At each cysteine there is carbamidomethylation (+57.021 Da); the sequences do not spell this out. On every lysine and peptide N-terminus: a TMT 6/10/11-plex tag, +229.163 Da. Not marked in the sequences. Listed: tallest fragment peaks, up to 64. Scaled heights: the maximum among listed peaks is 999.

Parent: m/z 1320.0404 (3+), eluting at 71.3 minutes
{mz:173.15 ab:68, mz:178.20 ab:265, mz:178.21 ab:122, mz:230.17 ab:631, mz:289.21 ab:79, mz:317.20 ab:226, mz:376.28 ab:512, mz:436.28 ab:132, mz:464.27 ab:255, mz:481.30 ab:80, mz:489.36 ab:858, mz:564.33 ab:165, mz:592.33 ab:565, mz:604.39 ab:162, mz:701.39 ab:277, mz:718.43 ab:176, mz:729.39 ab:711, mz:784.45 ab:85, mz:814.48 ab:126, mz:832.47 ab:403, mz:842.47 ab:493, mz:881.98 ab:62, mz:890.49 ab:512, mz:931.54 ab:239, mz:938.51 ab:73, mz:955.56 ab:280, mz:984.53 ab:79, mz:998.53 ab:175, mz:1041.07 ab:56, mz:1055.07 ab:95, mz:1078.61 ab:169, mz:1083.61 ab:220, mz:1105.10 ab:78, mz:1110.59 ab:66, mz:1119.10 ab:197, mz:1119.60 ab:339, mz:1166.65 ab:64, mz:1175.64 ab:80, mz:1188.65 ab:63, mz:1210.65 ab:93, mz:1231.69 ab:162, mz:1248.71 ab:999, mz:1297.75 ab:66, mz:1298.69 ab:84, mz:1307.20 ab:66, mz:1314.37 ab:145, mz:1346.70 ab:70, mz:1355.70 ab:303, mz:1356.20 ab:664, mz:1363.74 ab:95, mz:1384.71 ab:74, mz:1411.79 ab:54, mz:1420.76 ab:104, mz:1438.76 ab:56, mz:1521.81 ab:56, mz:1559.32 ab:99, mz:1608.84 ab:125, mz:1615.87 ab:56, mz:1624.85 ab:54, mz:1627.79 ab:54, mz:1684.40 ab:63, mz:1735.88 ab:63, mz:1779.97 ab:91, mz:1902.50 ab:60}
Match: SFQHLLQTLNRPDSELQLSTGN(deam)GLFVNNDLK (99%)
Calculated monoisotopic mass: 3957.1002 Da | Precursor mass error: -0.2 ppm | Backbone bonds with an ion: 26 of 30 | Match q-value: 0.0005
Annotation: whole tag = 230.17; a1 = 289.21; b1 = 317.20; y1 = 376.28; a2 = 436.28; b2 = 464.27; y2 = 489.36; a3 = 564.33; b3 = 592.33; y3 = 604.39; a4 = 701.39; y4 = 718.43; b4 = 729.39; b11^2+ = 784.45; a5 = 814.48; y5 = 832.47; b5 = 842.47; b13-NH3^2+ = 881.98; b13^2+ = 890.49; y6 = 931.54; b6 = 955.56; b15^2+ = 998.53; b16^2+ = 1055.07; y7 = 1078.61; b7 = 1083.61; b17-NH3^2+ = 1110.59; b17^2+ = 1119.10; b17^2+ isotope = 1119.60; b8-H2O = 1166.65; b18^2+ = 1175.64; b19-NH3^2+ = 1210.65; y9-NH3 = 1231.69; y9 = 1248.71; b9 = 1297.75; precursor-NH3^3+ = 1314.37; y10-NH3 = 1346.70; b22^2+ = 1355.70; b22^2+ isotope = 1356.20; y10 = 1363.74; b10 = 1411.79; y11 = 1420.76; y12 = 1521.81; y13 = 1608.84; b13 = 1779.97

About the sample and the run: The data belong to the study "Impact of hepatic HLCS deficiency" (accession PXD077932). Material from Mus musculus was analysed. Conditions of this sample: run type: fraction series; material: liver; genotype: Hlcs floxed; time: 24 h fasted; tmt mix: eGFP-injected control and iCre-injected Hlcs liver knockout; fraction: 11. Peptides were produced with trypsin as the protease. Which instrument and fragmentation? Orbitrap Fusion Lumos and HCD.